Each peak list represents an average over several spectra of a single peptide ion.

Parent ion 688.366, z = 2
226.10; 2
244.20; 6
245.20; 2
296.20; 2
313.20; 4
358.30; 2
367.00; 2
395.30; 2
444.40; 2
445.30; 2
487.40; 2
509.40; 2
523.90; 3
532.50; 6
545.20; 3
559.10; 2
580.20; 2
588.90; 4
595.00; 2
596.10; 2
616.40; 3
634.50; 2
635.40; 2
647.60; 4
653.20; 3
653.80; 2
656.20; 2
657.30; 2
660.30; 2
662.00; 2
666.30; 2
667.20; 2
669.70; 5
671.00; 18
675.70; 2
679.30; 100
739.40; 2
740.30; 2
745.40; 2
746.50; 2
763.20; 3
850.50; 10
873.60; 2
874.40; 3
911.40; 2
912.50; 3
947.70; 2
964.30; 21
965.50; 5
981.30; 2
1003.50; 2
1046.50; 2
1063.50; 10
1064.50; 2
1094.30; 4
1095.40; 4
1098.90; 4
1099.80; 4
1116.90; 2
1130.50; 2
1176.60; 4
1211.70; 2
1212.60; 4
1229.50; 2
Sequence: QAIVNSM[Oxidation]ENLIK (confidence 99%)
PTMs: oxidation on M7
Chemical formula: C58H102N16O20S
Bonds covered: 6 of 11
Organism: Schizosaccharomyces pombe
Order not fixed by the main ion series: Q1-A2, S6-M7, N9-K12
Assigned peaks:
mz,ion
313.20,b3
487.40,y4
532.50,y9++
588.90,y10++
616.40,y5
679.30,precursor-H2O++
745.40,y6-H2O
850.50,y7
964.30,y8
1063.50,y9
1064.50,y9 isotope
1176.60,y10
1212.60,b11-NH3

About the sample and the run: The biological material was derived from Schizosaccharomyces pombe. Fragmentation | CID. Fragments were measured at unit resolution, so match them within 0.5 m/z.